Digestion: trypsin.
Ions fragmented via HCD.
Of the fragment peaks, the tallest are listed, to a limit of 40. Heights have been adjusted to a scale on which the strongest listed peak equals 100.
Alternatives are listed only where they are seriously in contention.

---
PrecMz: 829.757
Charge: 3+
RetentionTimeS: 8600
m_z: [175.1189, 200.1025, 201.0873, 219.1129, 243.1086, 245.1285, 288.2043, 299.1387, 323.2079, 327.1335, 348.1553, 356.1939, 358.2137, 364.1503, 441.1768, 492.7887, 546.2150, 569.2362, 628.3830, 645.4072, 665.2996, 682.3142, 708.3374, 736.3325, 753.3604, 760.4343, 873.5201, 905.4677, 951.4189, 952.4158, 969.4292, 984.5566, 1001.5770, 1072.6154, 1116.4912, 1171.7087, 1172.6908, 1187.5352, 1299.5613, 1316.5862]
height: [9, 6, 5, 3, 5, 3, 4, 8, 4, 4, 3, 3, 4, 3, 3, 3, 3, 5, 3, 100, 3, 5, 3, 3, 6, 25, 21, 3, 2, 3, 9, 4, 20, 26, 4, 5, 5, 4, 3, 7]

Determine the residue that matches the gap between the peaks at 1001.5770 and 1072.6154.
The gap amounts to 71.0384; the matching residue is alanine (A) at residue mass 71.0371.

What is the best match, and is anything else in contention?
YYNQLASEFAEVAQIDPFLLR
Conf.: high

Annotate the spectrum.
175.1189: y1; 288.2043: y2; 645.4072: y5; 323.2079: y5++; 760.4343: y6; 873.5201: y7; 1001.5770: y8; 1072.6154: y9; 327.1335: b2; 441.1768: b3; 569.2362: b4; 682.3142: b5; 753.3604: b6; 969.4292: b8; 1116.4912: b9; 1187.5352: b10; 1316.5862: b11; 628.3830: y5-NH3; 984.5566: y8-NH3; 736.3325: b6-NH3; 951.4189: b8-H2O; 1299.5613: b11-NH3; 299.1387: a2; 200.1025: internal-AQ; 201.0873: internal-AE; 219.1129: internal-FA; 243.1086: internal-NQ; 245.1285: internal-PF; 348.1553: internal-EFA; 356.1939: internal-NQL; 358.2137: internal-PFL; 364.1503: internal-SEF

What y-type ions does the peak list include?
y1, y2, y5, y6, y7, y8 and y9.

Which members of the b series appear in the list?
b2, b3, b4, b5, b6, b8, b9, b10 and b11.

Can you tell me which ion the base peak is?
Peak m/z 645.4072 -> y5: the last 5 residues (PFLLR), charge 1+.

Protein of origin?
Glutamate--cysteine ligase (B9G79_00885, A0A1Z3N419, Bdellovibrio bacteriovorus), residues 201 to 221.